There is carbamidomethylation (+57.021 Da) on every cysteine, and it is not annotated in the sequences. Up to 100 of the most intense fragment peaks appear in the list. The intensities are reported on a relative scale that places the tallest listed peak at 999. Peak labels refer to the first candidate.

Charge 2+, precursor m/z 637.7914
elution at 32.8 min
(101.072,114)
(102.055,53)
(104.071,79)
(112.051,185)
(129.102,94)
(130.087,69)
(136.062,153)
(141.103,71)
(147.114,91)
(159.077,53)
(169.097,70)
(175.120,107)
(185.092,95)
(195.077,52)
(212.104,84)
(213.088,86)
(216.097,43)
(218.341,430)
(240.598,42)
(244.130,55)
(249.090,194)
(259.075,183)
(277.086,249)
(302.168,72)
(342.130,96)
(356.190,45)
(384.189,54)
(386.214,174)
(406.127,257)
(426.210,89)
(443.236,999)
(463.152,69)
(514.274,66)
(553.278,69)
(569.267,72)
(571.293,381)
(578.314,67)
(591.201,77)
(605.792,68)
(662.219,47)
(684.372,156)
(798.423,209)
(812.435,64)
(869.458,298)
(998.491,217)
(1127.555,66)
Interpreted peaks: no assignments
What it could be: no peptide assigned
Observed mass: 1273.568 Da

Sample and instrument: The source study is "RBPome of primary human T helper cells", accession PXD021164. Source species: Homo sapiens. Recorded for this sample: material: CD4+ T helper cells (TH0 culture); treatment: UV crosslinking; extract: oligo-dT RNA interactome capture eluate, RNase treated. Proteins were subjected to digestion with trypsin. MS/MS on Q Exactive HF, fragmentation by HCD.